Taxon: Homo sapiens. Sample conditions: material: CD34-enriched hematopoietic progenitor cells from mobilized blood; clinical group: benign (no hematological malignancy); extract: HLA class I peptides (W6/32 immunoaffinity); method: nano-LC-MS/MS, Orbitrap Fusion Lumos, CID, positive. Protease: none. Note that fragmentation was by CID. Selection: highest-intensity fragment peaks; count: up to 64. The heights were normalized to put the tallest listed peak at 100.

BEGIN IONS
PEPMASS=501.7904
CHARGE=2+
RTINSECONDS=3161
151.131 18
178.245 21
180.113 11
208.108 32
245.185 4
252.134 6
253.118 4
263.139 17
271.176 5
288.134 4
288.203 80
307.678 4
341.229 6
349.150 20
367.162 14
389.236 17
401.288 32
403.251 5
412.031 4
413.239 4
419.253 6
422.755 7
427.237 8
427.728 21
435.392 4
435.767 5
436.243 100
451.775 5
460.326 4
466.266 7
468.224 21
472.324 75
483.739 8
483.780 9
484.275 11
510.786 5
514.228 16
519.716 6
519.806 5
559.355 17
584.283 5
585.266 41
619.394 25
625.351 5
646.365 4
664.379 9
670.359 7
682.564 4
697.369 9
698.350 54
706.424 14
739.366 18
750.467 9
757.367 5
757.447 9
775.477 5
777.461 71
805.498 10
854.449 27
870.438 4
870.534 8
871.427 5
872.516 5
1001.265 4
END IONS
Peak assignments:
208.11 → b2-H2O
271.18 → y2-NH3
288.20 → y2
341.23 → AIR internal
367.16 → b4-NH3
389.24 → y7++
401.29 → y3
427.24 → b8-H2O++
427.73 → b8-NH3++
436.24 → b8++
472.32 → y4
514.23 → b5-NH3
584.28 → b6-H2O
585.27 → b6-NH3
619.39 → y5
697.37 → b7-H2O
698.35 → b7-NH3
706.42 → y6
777.46 → y7
854.45 → b8-NH3
Best hit: QPASFAIRL (confident)
PTMs: none; Formula: C46H75N13O12; Error: +0.4 ppm; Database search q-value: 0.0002; Source protein: Filamin-B (FLNB, O75369); Position in protein: 2304-2312; Organism: Homo sapiens; Order not shown by the fragments: Q1-P2